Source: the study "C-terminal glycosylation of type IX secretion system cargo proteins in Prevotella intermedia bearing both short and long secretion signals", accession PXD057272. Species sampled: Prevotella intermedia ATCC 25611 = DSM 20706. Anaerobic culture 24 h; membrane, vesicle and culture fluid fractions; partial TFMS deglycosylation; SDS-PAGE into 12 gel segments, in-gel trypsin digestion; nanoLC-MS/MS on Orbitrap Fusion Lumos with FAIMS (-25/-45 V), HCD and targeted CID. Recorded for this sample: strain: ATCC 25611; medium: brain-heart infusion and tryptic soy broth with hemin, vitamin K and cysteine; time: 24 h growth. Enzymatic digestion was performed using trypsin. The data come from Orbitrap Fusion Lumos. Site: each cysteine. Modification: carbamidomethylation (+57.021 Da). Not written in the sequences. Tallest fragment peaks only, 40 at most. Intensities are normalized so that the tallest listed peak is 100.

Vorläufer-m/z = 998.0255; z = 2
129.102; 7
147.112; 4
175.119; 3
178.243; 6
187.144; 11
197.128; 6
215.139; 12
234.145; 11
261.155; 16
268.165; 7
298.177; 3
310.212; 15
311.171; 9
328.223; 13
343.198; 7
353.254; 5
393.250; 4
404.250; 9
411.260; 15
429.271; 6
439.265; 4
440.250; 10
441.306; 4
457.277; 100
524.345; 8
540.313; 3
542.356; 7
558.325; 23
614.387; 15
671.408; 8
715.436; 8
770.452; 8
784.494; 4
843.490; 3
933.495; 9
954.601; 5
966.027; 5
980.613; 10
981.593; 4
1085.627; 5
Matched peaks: 129.102 [y1-H2O]; 147.112 [y1]; 187.144 [a2]; 197.128 [b2-H2O]; 215.139 [b2]; 234.145 [y2]; 268.165 [internal PLG]; 343.198 [b3]; 404.250 [y4]; 440.250 [internal IQTP]; 614.387 [y6]; 715.436 [y7]; 843.490 [y8]; 966.027 [prec-CH4SO++]; 1085.627 [y10]
Best hit: TLQYEM(+15.99)KEIQTPLGISK (confidence 99%)
Calculated mass: 1994.0394 Da; Precursor error: -1.5 ppm; Explained intensity: 29%; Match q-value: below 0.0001; From protein: Uracil phosphoribosyltransferase (CLI71_04605, A0A0H5B2J0); Location: 50-66; Species: Prevotella intermedia; Measured neutral mass: 1994.036 Da